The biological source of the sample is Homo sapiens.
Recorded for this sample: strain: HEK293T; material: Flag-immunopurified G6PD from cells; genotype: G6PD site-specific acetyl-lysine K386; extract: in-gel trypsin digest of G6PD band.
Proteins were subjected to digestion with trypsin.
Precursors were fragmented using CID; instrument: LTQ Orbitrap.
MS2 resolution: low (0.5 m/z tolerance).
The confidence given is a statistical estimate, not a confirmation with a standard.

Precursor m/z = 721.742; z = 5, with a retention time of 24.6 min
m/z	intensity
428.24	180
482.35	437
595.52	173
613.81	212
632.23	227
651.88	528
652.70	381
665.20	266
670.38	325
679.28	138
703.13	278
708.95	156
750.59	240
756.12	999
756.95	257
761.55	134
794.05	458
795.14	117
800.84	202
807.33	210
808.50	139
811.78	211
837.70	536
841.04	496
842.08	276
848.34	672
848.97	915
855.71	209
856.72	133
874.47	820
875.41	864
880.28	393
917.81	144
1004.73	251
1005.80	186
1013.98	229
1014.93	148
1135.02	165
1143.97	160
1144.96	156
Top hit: unknown
Neutral mass: 3603.674 Da